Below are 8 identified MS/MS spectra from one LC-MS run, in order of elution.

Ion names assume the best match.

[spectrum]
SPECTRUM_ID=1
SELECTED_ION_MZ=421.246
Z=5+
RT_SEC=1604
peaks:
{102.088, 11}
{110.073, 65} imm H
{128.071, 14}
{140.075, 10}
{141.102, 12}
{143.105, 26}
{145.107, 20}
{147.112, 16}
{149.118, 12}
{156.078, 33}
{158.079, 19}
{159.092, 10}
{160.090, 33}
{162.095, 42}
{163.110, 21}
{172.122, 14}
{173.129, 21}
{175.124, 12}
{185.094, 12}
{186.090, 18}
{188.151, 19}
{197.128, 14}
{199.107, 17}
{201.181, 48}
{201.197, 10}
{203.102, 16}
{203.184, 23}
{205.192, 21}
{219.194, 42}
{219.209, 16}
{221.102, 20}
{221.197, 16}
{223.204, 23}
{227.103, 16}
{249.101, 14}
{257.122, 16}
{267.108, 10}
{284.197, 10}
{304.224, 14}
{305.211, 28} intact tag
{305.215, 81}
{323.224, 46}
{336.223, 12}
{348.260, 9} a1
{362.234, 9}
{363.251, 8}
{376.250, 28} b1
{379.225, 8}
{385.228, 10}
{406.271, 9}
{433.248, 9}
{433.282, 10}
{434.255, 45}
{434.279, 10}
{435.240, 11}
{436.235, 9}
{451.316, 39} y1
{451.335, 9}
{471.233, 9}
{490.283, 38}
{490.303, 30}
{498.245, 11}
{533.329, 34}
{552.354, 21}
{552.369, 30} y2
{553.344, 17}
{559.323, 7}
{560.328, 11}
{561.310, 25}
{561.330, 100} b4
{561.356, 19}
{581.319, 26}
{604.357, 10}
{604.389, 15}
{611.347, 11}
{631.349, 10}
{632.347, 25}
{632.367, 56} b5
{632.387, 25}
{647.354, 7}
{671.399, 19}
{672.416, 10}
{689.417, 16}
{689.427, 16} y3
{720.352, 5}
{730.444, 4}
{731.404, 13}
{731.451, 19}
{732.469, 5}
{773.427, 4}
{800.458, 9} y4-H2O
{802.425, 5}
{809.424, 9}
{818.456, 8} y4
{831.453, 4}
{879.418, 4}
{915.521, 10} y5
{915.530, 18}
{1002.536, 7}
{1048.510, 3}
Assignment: (itraq8)-AGGAAVIITEPEHTK(itraq8) 99%

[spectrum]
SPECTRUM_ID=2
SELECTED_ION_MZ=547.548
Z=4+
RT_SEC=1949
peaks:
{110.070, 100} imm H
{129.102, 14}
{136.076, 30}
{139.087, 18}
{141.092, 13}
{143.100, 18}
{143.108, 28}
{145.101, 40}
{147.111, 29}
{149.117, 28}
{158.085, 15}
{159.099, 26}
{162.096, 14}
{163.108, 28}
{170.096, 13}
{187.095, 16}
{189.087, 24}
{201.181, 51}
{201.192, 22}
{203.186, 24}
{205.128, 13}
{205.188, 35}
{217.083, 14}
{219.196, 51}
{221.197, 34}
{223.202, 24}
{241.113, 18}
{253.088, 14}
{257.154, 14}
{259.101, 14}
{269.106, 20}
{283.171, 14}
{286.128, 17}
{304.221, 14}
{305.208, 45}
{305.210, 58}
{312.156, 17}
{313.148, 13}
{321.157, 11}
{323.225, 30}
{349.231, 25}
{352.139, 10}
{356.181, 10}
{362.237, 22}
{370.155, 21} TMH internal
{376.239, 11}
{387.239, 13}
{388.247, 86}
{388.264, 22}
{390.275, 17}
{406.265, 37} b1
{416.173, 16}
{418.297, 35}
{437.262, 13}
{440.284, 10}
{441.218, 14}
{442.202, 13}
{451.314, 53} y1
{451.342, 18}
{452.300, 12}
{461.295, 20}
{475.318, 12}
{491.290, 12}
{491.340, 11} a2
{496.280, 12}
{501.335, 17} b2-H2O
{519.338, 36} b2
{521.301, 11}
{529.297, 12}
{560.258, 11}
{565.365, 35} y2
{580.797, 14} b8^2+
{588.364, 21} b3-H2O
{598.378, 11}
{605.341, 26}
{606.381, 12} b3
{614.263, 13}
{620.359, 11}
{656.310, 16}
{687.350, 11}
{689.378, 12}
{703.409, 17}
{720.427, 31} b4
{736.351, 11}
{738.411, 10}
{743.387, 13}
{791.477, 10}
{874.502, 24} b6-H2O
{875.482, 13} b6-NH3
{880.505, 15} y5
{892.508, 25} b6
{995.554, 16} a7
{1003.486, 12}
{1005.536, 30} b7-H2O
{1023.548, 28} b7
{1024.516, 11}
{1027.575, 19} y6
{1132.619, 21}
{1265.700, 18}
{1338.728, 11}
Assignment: (itraq8)-TLSNATMHFVSENK(itraq8) 99%

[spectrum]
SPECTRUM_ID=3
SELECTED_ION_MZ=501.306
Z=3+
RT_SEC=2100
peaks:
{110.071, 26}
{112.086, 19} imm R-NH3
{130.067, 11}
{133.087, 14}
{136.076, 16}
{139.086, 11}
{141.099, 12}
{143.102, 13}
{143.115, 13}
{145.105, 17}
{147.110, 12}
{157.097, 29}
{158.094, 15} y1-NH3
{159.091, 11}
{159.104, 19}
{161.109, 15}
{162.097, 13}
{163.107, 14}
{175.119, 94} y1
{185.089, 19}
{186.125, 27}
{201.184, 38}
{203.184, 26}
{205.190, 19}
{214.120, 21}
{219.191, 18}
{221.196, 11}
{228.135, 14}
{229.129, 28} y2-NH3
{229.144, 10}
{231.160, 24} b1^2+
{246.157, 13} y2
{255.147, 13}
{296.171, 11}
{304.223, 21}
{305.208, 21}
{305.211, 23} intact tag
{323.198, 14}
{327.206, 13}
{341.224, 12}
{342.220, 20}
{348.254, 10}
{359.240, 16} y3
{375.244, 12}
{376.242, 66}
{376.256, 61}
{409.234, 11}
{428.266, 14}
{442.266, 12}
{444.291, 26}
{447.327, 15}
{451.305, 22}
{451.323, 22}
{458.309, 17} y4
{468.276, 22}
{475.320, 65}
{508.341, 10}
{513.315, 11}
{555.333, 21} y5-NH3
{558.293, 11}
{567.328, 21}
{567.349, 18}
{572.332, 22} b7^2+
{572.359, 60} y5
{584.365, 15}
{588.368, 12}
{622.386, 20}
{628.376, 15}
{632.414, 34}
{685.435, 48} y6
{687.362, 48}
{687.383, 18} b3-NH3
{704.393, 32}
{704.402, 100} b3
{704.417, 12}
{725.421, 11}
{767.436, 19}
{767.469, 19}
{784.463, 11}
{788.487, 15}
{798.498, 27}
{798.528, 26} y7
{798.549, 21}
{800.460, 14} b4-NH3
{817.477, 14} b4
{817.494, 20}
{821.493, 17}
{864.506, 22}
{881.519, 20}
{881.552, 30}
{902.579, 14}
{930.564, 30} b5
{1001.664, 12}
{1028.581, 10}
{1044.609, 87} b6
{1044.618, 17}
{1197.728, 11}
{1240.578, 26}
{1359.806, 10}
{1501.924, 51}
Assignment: (itraq8)-RQDLLNVLAR 99%

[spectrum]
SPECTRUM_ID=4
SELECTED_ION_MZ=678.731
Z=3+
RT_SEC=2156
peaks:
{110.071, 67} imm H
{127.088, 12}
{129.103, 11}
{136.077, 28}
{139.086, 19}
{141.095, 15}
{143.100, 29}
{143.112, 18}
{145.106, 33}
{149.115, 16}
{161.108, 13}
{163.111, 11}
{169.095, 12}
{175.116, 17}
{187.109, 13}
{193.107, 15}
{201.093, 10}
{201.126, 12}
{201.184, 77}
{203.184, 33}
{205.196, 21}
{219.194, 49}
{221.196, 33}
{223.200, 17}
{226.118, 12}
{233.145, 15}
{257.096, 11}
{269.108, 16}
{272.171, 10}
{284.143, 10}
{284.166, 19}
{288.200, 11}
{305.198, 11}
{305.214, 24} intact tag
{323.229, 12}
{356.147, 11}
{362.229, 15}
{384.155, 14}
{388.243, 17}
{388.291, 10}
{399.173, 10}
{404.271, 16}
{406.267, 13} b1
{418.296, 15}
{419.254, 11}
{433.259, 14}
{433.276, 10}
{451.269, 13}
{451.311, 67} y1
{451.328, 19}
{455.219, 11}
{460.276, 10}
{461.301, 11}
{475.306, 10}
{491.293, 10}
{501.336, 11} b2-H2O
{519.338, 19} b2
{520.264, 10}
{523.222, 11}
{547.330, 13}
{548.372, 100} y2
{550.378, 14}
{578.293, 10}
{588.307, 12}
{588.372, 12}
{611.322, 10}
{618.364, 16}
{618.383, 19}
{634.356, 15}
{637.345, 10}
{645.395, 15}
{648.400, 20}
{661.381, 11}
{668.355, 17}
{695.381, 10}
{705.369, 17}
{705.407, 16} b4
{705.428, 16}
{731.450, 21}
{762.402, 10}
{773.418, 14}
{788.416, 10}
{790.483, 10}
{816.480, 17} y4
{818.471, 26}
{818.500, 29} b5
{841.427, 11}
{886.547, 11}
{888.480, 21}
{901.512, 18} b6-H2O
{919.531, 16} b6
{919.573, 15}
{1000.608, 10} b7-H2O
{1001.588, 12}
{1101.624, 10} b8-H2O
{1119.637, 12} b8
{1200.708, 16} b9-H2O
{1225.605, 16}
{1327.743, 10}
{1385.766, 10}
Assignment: (itraq8)-TIEGITVTVHMPK(itraq8) 99%

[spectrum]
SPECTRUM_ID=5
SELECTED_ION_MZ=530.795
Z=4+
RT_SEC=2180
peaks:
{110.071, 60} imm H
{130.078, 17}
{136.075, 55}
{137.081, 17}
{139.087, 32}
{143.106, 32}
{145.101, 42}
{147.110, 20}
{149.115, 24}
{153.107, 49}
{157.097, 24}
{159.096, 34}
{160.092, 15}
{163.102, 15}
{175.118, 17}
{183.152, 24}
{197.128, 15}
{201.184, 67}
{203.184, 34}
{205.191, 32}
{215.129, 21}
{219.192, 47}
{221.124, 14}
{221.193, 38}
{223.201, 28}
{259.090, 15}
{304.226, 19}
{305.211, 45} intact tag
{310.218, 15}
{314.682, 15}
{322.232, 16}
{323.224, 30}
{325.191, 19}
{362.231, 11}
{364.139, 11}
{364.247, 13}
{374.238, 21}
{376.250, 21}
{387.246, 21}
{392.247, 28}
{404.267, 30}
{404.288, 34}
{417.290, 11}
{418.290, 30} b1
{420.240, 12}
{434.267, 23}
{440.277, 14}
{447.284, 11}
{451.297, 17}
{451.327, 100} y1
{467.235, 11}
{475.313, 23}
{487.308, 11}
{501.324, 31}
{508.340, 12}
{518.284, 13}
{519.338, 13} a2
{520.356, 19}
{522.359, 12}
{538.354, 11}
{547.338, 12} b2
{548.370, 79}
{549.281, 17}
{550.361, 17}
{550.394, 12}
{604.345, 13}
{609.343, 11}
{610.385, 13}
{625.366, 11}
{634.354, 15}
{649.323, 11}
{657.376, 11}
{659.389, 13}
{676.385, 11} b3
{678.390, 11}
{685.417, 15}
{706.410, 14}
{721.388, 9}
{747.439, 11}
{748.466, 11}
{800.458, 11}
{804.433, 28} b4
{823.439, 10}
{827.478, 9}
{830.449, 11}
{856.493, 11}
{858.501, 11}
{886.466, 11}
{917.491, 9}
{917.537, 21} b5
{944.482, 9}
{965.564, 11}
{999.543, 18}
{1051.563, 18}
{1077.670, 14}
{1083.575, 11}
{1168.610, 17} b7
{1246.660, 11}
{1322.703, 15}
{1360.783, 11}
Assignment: (itraq8)-LEEQLHNEMQLK(itraq8) 90%

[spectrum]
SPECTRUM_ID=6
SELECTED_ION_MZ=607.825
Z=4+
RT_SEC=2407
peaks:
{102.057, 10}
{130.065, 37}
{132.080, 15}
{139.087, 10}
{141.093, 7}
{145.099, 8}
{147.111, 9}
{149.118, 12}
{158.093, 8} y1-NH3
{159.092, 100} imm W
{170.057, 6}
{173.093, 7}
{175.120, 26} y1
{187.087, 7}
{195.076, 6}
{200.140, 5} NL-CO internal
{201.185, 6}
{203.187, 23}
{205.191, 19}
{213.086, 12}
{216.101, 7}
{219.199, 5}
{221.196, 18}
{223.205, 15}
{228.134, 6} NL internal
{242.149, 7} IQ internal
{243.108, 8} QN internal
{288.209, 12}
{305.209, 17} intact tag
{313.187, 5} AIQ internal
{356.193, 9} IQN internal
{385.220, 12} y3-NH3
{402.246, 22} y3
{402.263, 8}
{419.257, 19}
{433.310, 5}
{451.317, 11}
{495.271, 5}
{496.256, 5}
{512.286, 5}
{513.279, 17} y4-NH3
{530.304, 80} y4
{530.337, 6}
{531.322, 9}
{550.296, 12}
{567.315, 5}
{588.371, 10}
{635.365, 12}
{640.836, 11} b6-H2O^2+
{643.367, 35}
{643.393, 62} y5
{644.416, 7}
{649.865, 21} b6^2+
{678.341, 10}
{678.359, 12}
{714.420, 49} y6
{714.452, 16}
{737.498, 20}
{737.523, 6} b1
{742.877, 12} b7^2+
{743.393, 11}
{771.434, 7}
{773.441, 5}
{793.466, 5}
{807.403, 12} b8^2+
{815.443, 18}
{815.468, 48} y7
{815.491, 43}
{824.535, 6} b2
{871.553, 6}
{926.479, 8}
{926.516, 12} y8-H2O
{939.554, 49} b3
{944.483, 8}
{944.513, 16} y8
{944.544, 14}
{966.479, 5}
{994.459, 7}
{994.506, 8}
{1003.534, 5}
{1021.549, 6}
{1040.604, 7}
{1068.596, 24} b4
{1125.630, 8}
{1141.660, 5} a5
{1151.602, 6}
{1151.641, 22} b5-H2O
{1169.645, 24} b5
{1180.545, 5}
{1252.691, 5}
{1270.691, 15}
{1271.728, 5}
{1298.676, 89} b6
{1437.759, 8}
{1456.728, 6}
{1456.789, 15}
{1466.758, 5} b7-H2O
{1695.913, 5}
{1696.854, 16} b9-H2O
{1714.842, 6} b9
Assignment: (itraq8)-K(itraq8)SDETEWETAIQNLR 99%

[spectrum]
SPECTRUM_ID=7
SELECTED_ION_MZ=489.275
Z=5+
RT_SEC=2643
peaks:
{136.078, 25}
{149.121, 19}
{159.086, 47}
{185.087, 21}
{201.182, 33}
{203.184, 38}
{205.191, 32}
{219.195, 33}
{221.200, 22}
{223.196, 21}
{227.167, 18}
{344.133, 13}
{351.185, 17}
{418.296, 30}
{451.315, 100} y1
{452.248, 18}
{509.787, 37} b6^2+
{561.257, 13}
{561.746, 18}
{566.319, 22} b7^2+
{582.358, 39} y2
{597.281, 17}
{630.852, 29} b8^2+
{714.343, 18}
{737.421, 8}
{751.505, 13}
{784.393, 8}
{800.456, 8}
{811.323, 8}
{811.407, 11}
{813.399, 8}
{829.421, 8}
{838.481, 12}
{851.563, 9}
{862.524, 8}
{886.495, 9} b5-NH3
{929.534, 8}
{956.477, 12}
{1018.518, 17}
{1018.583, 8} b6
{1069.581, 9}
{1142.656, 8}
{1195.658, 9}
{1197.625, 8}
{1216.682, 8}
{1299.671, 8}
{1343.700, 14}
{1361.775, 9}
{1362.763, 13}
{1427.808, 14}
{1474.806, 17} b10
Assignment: (itraq8)-TIRPMDIETIEASVMK(itraq8) 90%

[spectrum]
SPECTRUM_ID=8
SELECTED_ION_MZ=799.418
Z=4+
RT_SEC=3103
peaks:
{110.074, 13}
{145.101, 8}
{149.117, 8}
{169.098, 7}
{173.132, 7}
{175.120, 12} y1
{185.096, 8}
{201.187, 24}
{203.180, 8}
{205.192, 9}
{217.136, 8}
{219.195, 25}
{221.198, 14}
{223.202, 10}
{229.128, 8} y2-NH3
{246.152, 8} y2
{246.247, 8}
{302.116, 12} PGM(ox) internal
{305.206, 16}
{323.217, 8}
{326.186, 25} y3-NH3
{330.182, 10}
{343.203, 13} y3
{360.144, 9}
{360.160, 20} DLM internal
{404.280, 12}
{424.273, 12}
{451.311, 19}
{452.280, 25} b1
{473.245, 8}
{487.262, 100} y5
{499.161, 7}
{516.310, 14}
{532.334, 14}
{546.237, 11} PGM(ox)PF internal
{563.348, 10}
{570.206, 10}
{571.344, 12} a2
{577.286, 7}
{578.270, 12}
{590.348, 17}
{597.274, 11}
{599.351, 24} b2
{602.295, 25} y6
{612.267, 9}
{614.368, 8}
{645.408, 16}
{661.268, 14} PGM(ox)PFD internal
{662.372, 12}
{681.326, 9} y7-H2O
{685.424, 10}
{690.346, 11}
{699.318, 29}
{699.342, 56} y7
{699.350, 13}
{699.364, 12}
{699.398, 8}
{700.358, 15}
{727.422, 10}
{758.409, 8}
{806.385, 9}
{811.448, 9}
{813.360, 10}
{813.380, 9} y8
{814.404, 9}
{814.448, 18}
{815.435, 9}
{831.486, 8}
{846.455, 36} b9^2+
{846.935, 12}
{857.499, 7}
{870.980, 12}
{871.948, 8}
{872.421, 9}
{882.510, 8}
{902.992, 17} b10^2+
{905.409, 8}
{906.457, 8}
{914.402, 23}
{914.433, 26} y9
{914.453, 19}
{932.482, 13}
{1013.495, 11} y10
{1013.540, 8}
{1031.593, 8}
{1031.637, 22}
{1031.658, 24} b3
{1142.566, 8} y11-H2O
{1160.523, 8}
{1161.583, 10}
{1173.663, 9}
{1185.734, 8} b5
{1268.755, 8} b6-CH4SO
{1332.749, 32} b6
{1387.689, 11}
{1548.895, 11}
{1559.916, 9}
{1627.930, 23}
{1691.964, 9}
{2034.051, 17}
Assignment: (itraq8)-FFK(itraq8)PGM(ox)PFDLMVFVTNPDGSPAR 98%

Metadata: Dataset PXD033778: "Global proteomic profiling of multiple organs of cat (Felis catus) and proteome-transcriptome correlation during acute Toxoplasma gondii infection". The biological material was derived from Felis catus. Sample conditions: time: 7 days post-infection. The protein sample was treated with trypsin for digestion. Run on TripleTOF 5600.